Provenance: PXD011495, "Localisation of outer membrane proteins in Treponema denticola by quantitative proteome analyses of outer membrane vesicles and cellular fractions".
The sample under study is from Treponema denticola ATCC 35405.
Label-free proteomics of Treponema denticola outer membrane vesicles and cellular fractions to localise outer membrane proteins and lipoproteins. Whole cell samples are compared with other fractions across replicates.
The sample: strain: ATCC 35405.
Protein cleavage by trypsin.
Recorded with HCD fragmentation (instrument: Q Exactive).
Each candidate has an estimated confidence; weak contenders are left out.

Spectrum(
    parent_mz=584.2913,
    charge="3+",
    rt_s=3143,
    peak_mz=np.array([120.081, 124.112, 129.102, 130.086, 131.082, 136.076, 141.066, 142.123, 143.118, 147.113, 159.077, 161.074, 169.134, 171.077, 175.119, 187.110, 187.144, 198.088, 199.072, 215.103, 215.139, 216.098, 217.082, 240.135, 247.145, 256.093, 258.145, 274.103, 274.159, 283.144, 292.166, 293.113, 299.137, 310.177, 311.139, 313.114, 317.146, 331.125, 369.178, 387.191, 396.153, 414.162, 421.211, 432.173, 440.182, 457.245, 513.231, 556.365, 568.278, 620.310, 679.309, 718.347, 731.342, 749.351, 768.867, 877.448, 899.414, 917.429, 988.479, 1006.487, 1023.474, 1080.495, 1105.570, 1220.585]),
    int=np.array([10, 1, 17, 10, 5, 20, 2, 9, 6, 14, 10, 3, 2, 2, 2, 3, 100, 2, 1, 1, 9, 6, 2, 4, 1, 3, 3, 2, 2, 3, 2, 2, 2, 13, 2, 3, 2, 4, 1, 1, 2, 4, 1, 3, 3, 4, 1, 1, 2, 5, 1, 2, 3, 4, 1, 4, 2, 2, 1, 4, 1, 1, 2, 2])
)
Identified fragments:
147.113  y1+ +K
310.177  y2+ +Y
457.245  y3+ +F
620.310  y4+ +Y
749.351  y5+ +E
877.448  y6+ +K
1006.487  y7+ +E
1220.585  y9+ +DV
718.347  y12++ +GGT
768.867  y13++ +T
215.139  b2+ +TI
129.102  y1-H2O+
130.086  y1-NH3+
292.166  y2-H2O+
731.342  y5-H2O+
988.479  y7-H2O+
187.144  a2+
131.082  TG-CO internal
141.066  TG-H2O internal
159.077  TG internal
198.088  TGG-H2O internal
199.072  TD-H2O internal
215.103  DV internal
216.098  TGG internal
217.082  TD internal
240.135  EK-H2O internal
256.093  GTD-H2O internal
258.145  EK internal
274.103  GTD internal
283.144  YF-CO internal
293.113  EY internal
311.139  YF internal
317.146  TGGT internal
331.125  GGTD internal
369.178  EKE-H2O internal
387.191  EKE internal
421.211  KEY internal
440.182  EYF internal
568.278  KEYF internal
120.081  imm F
136.076  imm Y
Peptide call: TITGGTDVEKEYFYK (confidence 0.99)
Modifications: none
Precursor error: +3.4 ppm
Order not shown by the fragments: T1-I2, G4-T6, D7-V8